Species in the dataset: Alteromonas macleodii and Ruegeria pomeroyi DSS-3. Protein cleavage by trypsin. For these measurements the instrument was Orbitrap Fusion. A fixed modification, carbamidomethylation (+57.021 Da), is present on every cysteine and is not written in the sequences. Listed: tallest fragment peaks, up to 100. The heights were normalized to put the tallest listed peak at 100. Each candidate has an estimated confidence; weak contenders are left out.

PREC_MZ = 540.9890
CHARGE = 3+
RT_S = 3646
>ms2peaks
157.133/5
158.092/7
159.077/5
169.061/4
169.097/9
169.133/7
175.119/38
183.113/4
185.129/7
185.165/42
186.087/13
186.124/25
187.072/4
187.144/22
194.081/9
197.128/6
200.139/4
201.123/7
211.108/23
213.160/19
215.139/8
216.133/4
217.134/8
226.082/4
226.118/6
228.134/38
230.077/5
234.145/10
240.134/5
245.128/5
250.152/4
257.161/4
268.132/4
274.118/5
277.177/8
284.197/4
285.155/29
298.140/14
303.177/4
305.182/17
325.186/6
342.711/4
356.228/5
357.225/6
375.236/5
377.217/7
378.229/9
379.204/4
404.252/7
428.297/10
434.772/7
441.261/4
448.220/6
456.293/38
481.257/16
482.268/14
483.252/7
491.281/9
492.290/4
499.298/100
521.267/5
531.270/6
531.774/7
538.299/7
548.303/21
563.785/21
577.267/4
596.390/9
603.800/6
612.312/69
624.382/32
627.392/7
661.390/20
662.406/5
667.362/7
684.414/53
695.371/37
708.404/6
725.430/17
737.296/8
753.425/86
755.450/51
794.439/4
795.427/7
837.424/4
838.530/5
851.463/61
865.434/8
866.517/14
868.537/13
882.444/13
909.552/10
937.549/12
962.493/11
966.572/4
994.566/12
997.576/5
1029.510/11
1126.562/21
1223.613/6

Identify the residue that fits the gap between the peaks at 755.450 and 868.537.
Gap of 113.087 observed, consistent with residue mass 113.084 for leucine or isoleucine (L/I).

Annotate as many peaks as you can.
175.119 -> y1 | 303.177 -> y2 | 499.298 -> y4 | 250.152 -> y4²⁺ | 627.392 -> y5 | 684.414 -> y6 | 342.711 -> y6²⁺ | 755.450 -> y7 | 378.229 -> y7²⁺ | 868.537 -> y8 | 434.772 -> y8²⁺ | 997.576 -> y9 | 357.225 -> b3 | 456.293 -> b4 | 277.177 -> b5²⁺ | 624.382 -> b6 | 753.425 -> b7 | 377.217 -> b7²⁺ | 866.517 -> b8 | 937.549 -> b9 | 994.566 -> b10 | 158.092 -> y1-NH3 | 482.268 -> y4-NH3 | 428.297 -> a4 | 596.390 -> a6 | 725.430 -> a7 | 909.552 -> a9 | 966.572 -> a10 | 257.161 -> int. AGK | 298.140 -> int. PAE | 325.186 -> int. PVQ

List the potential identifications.
RLSVPAELAGKPVQR
Chance of being right: 0.99